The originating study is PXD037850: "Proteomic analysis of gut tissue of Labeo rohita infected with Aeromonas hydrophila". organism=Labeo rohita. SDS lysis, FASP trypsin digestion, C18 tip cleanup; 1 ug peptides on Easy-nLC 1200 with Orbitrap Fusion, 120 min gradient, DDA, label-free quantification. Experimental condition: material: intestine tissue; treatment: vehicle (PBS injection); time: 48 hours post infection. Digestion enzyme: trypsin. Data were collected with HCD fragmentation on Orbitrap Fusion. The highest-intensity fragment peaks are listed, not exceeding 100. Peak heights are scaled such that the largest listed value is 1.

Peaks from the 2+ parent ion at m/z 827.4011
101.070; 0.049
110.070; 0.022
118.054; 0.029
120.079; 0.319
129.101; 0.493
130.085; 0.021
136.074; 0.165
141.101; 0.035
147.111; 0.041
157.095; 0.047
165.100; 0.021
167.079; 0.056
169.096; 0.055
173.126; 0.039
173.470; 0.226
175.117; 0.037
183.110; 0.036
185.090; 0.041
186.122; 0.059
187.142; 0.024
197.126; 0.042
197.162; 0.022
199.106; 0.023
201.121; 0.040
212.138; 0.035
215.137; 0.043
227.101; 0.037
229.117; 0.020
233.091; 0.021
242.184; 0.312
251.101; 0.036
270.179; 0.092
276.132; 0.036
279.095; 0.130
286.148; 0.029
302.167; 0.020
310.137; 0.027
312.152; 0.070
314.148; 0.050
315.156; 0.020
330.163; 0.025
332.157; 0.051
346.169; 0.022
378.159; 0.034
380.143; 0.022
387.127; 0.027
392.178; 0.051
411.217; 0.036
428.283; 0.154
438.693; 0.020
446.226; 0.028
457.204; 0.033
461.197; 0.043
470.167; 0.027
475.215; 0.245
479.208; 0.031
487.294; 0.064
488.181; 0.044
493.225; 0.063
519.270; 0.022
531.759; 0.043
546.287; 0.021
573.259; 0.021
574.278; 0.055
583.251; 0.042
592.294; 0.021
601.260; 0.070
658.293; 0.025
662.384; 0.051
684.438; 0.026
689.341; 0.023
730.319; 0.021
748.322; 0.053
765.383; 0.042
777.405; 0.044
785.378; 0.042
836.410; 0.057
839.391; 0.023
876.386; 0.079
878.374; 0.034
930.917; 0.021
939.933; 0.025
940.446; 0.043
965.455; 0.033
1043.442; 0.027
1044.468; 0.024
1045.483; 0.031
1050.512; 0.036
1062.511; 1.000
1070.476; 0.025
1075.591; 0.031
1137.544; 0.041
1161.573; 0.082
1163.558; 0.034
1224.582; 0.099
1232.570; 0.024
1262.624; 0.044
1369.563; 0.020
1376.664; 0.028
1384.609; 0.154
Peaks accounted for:
- y1, 147.111
- y4, 428.283
- y6, 662.384
- y7, 777.405
- y9, 1050.512
- y10, 1137.544
- y11, 1224.582
- y12, 1384.609
- b1, 157.095
- b2, 270.179
- y1-NH3, 130.085
- a1, 129.101
- a2, 242.184
- int. SFP-H2O, 314.148
- int. SFP, 332.157
- Imm-F, 120.079
Likeliest peptide: (cam)-VLC(cam)SSC(cam)LDSFPALK
How sure: moderate